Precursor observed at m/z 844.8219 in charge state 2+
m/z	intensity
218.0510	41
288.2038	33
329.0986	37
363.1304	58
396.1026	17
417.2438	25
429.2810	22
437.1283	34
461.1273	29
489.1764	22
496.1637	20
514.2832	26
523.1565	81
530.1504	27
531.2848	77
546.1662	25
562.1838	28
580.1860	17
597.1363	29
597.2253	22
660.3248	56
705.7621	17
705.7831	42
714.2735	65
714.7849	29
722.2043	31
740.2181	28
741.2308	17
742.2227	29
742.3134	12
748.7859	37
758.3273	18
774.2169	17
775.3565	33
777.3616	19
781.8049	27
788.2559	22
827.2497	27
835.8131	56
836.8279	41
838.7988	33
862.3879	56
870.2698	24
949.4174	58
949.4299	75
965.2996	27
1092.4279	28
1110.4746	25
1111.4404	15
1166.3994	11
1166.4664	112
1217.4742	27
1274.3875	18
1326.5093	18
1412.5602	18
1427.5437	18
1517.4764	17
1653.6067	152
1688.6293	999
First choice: C[+57.0215]TTC[+57.0215]GC[+57.0215]SSDENEIR
Certainty: 99%
Mods: carbamidomethylation on C1, carbamidomethylation on C4 and carbamidomethylation on C6
Elemental formula: C61H101N21O29S3
Bond coverage: 11 of 13
Source protein: Hydrogenase accessory protein HypB (Fjoh_3904, A5FD02)
Species: Flavobacterium johnsoniae
Neutral mass: 1687.629 Da
Order not shown by the fragments: C1-T2, I13-R14
Fragment ions: y2 288.2038, b3 363.1304, y3 417.2438, b4 523.1565, y4 531.2848, b5-H2O 562.1838, b5 580.1860, y5 660.3248, y12-NH3++ 705.7621, y12++ 714.2735, b6-H2O 722.2043, b6 740.2181, y6-NH3 758.3273, y6 775.3565, b7 827.2497, parent-H2O++ 835.8131, y7 862.3879, y8 949.4174, y9-NH3 1092.4279, y10 1166.4664, y11 1326.5093, y12 1427.5437, parent 1688.6293

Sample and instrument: In terms of species, the sample is from Flavobacterium johnsoniae. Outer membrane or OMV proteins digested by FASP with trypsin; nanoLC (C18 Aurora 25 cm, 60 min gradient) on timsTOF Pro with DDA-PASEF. Sample conditions: medium: CYE medium. The proteins had been digested by trypsin. Spectra from timsTOF Pro.